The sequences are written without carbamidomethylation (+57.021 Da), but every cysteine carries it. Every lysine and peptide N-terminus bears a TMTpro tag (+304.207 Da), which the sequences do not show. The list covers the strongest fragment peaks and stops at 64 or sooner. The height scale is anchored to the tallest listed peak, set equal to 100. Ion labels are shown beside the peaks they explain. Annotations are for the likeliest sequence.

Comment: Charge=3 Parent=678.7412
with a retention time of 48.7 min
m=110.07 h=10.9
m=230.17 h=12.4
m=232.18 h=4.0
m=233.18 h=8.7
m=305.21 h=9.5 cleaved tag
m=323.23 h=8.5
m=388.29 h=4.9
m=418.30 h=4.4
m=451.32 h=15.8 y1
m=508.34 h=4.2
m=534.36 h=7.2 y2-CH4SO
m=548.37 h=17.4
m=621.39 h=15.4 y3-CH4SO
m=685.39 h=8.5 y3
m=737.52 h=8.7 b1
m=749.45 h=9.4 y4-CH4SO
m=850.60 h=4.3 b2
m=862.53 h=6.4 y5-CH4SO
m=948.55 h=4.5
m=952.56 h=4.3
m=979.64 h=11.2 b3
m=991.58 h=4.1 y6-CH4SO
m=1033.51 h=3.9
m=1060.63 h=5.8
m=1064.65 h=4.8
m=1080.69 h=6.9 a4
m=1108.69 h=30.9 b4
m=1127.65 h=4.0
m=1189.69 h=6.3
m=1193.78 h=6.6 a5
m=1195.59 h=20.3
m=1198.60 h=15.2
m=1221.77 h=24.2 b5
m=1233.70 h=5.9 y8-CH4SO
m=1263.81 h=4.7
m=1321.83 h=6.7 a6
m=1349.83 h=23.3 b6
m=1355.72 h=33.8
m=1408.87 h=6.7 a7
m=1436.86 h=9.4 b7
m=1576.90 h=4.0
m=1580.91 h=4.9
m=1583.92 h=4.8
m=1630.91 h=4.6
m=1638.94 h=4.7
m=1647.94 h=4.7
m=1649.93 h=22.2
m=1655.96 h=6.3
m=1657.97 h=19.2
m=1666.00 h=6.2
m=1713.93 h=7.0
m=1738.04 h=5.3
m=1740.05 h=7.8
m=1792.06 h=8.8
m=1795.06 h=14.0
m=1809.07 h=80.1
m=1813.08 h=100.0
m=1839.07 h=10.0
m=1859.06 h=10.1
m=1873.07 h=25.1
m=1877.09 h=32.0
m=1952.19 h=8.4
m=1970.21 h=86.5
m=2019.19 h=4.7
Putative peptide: KLEELQSM[Oxidation]K - high
PTMs: oxidation on M8; Molecular formula: C71[13C]21H159N15[15N]6O26S; Monoisotopic mass: 2033.2012 Da; Precursor mass error: +0.3 ppm; Backbone bonds with an ion: 8 of 8; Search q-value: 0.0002; Organism: Rattus norvegicus; Precursor neutral mass: 2033.202 Da

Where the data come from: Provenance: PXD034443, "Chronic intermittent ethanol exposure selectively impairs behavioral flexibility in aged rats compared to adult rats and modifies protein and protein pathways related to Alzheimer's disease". The sample was obtained from Rattus norvegicus. Digestion enzyme: trypsin. Instrument | Q Exactive HF.